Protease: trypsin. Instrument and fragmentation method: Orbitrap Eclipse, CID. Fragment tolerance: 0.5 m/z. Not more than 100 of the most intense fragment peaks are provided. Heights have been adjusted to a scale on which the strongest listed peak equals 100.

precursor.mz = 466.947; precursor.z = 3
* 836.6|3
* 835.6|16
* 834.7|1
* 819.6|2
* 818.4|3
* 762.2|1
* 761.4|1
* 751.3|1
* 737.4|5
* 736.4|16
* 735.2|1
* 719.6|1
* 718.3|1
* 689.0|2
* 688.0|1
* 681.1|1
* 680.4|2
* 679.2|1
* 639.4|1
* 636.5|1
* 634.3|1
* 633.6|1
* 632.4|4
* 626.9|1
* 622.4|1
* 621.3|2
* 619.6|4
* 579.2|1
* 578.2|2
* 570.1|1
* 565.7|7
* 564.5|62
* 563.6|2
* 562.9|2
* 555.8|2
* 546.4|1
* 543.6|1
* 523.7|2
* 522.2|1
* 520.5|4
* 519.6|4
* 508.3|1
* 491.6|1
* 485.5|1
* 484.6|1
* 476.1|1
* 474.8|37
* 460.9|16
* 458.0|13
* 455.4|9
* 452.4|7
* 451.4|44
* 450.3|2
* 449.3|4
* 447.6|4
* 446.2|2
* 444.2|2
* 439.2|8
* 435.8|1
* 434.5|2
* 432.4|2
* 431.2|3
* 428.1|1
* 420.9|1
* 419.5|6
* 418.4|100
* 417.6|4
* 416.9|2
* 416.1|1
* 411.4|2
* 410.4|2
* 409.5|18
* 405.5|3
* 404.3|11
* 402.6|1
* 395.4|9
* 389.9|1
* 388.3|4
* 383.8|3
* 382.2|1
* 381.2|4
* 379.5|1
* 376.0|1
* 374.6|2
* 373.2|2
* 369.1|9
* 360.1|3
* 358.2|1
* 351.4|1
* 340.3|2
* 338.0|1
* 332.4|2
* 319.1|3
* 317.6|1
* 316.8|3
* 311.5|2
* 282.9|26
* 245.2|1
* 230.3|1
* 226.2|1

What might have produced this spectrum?
* (+304.21)-EMNGVLK(+304.21) - 95%

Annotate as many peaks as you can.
[(451.4, "y1"), (564.5, "y2"), (282.9, "y2^2"), (736.4, "b4"), (369.1, "b4^2"), (835.6, "b5"), (474.8, "b6^2"), (409.5, "b5-18^2 or y5-17^2"), (452.4, "y1 iso1"), (737.4, "b4 iso1"), (836.6, "b5 iso1")]

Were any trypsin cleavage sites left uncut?
No missed cleavages.